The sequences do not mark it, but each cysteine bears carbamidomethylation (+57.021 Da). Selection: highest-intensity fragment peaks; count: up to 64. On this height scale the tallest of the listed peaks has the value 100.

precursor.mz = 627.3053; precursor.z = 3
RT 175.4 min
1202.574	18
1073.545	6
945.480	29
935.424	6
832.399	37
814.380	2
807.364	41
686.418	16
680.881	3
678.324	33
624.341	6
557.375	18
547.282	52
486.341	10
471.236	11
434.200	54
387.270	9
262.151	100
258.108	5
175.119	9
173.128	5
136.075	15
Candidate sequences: {"YGIHPTYIQEMLGDSR": "99%"}
Elemental formula: C83H126N22O26S
Calculated mass: 1878.8934 Da
Bond coverage: 9 of 15
Marked peaks:
- y2, 262.15
- y4, 434.20
- y5, 547.28
- y7, 807.36
- b7, 832.40
- y6, 678.32
- b8, 945.48
- b10, 1202.57
- immonium Y, 136.08
- b4, 471.24
- y1, 175.12
- b9, 1073.55
- y8, 935.42
- internal QE, 258.11
- b7-H2O, 814.38

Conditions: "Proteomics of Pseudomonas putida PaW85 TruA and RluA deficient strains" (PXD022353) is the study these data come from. The sample material stems from Pseudomonas putida KT2440. Conditions of this sample: strain: PaW85 (KT2440 isogenic); material: whole cells; genotype: wild type; medium: M9 glucose + casamino acids; time: mid-log phase. Cleavage enzyme: trypsin. The spectra were recorded on LTQ Orbitrap XL.